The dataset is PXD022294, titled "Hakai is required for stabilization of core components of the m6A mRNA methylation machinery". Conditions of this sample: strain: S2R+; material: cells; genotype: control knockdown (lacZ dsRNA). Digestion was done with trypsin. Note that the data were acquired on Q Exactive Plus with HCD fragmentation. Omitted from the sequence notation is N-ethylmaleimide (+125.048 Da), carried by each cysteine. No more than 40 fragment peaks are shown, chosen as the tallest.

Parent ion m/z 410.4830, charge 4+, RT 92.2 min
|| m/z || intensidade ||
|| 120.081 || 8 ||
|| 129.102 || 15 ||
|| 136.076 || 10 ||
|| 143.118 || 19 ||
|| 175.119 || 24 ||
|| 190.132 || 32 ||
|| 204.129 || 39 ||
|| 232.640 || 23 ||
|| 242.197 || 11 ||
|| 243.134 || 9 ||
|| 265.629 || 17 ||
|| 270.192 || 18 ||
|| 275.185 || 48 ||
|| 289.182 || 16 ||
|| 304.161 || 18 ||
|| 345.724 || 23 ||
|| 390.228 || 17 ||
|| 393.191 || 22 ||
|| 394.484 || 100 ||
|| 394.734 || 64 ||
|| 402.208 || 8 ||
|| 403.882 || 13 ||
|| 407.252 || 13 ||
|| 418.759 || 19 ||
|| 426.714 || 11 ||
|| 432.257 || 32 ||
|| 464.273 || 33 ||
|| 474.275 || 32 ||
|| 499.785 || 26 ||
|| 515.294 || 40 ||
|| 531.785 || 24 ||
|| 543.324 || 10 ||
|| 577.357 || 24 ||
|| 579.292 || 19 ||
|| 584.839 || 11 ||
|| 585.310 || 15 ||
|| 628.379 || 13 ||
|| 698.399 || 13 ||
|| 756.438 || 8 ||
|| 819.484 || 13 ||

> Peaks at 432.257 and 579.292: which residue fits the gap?
The observed gap, 147.035, agrees with the residue mass of methionine (M) with oxidation, 147.035.

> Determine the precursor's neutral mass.
1637.903 Da [(m/z − 1.00728) × 4].

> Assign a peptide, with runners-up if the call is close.
RIHGILEQIM[Oxidation]KER, probability 99%

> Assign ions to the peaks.
175.119 y(1)
204.129 b(3)++
232.640 b(4)++
242.197 a(2)
243.134 LE internal
270.192 b(2)
289.182 b(5)++
304.161 y(2)
345.724 b(6)++
390.228 b(3)-NH3
394.484 p-CH4SO++++
394.734 p-CH4SO++++ iso1
402.208 y(6)-NH3++
407.252 b(3)
432.257 y(3)
464.273 b(4)
474.275 b(8)++
499.785 y(8)-CH4SO++
515.294 y(4)-CH4SO
531.785 y(8)++
577.357 b(5)
579.292 y(4)
628.379 y(5)-CH4SO
756.438 y(6)-CH4SO
819.484 b(7)

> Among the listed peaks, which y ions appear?
y1, y2, y3, y4 and y8.